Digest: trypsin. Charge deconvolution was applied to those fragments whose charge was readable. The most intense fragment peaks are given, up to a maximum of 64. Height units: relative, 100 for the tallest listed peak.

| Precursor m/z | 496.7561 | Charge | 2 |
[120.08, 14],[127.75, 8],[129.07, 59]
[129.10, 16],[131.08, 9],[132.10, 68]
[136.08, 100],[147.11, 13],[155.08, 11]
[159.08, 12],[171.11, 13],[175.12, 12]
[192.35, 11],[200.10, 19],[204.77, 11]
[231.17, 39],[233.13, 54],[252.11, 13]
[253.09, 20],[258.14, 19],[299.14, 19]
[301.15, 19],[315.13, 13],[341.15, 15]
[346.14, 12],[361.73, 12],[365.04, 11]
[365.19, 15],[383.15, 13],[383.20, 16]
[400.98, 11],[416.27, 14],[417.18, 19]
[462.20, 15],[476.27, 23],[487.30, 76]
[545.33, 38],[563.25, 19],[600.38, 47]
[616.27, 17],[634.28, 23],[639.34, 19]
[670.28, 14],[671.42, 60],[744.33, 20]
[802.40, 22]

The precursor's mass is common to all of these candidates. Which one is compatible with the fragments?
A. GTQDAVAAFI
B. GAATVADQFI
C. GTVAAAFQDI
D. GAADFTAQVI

Answer: D (GAADFTAQVI).

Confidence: secure, 99%
Peak identities: 120.08: imm F, 129.07: b2, 132.10: y1, 200.10: b3, 231.17: y2, 301.15: internal TAQ, 315.13: b4, 462.20: b5, 563.25: b6, 616.27: b7-H2O, 634.28: b7, 744.33: b8-H2O